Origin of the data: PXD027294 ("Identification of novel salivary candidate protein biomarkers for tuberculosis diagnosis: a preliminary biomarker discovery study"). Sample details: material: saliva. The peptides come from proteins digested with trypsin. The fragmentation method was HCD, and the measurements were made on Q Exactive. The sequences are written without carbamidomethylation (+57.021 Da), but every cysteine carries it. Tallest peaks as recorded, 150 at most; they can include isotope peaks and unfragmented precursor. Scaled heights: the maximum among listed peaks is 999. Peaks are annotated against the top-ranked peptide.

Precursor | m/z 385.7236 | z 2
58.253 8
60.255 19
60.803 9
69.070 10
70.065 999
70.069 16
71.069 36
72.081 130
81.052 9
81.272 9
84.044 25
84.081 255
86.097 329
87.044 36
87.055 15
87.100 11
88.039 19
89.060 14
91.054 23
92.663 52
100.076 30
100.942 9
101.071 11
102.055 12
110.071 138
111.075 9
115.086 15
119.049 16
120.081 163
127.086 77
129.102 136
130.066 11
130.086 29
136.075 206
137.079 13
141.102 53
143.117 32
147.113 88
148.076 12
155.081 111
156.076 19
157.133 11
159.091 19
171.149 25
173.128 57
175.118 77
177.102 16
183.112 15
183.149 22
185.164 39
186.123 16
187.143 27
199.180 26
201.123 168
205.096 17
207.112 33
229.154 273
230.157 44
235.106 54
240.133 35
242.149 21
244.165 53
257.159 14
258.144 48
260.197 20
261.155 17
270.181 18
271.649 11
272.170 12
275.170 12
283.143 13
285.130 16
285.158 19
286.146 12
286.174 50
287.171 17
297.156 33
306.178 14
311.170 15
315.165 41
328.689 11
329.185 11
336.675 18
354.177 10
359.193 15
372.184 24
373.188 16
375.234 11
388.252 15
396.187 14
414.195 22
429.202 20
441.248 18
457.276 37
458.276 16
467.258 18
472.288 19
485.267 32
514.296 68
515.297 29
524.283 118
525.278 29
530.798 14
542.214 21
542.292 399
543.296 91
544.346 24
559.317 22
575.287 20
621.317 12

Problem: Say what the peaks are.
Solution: 229.154 y_2; 286.174 y_3; 258.144 b_2; 315.165 b_3; 372.184 b_4; 485.267 b_5; 542.292 b_6; 271.649 b_6++; 240.133 b_2-H2O; 297.156 b_3-H2O; 354.177 b_4-H2O; 467.258 b_5-H2O; 524.283 b_6-H2O; 311.170 b_7-H2O++; 287.171 a_3; 457.276 a_5; 514.296 a_6; 127.086 int. GP-CO; 155.081 int. GP; 70.065 immonium P; 84.044 immonium E-H2O; 84.081 immonium K-NH3; 86.097 immonium L/I; 102.055 immonium E; 71.069 immonium P isotope; 87.100 immonium L/I isotope; 230.157 y_2 isotope; 458.276 a_5 isotope; 515.297 a_6 isotope; 543.296 b_6 isotope

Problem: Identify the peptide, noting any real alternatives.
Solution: KEGGLGPL, 90%

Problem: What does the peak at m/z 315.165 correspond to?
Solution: m/z: 315.165 | Ion: b_3 | Description: the first 3 residues (KEG), charge 1+

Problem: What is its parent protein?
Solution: Peroxiredoxin-2 (PRDX2, P32119), residues 92 to 99.